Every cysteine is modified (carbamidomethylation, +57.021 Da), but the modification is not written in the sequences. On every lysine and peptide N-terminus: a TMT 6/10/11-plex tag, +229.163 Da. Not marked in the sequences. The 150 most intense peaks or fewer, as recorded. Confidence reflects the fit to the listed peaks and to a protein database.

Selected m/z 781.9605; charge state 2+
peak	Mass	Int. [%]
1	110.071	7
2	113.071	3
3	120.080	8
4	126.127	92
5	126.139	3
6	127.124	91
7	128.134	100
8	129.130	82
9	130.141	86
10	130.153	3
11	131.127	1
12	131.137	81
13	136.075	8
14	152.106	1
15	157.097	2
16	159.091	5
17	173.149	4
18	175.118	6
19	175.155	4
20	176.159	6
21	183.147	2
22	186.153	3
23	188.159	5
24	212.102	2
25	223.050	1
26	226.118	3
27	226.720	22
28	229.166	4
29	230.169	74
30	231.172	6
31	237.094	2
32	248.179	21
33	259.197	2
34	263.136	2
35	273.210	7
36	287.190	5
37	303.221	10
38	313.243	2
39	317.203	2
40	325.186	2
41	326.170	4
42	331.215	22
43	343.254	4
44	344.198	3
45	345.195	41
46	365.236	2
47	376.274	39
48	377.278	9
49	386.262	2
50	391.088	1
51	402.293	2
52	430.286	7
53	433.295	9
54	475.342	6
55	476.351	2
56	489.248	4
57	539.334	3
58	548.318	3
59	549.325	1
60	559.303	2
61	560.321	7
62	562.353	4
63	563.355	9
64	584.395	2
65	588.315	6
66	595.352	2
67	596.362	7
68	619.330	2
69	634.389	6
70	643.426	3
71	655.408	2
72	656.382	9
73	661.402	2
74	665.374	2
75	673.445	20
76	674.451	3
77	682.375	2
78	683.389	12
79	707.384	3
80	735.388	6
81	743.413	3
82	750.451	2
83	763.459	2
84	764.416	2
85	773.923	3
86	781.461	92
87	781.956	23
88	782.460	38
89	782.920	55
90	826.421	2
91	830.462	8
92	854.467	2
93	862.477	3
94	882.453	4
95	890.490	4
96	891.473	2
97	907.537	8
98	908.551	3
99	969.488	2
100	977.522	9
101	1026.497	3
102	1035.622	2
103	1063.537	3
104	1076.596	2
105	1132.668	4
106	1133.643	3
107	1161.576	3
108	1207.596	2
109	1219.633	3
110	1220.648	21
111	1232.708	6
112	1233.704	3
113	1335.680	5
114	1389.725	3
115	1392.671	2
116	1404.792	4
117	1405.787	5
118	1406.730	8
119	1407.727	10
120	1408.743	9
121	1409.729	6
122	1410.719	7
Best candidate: TPLDSFPTVK
Confidence: secure, 99%
Modifications: only the fixed ones
Formula: C67[13C]8H121N13[15N]2O20
Theoretical neutral mass: 1561.9121 Da
Precursor mass error: -3.6 ppm
Explained intensity: 58%
Cleavages seen: 6 of 9
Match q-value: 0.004
Labelled peaks: 376.27: y(1), 475.34: y(2), 673.45: y(4), 907.54: y(6), 1232.71: y(9), 331.22: b(1), 656.38: b(4), 743.41: b(5), 890.49: b(6), 303.22: a(1), 862.48: a(6), 781.96: parent 2+, 326.17: int. PLD, 120.08: immonium F, 230.17: cleaved tag, 126.13: reporter, 127.12: reporter, 128.13: reporter, 129.13: reporter, 130.14: reporter, 131.14: reporter, 231.17: cleaved tag isotope, 377.28: y(1) isotope, 476.35: y(2) isotope, 674.45: y(4) isotope, 782.46: parent 2+ isotope, 908.55: y(6) isotope, 1233.70: y(9) isotope

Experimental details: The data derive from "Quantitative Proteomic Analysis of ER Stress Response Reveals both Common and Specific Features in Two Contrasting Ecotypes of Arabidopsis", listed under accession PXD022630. Sample source (organism): Arabidopsis thaliana. Sample details: material: whole seedlings. The protease here was trypsin. Peptides were fragmented with HCD and the spectra were recorded on Q Exactive.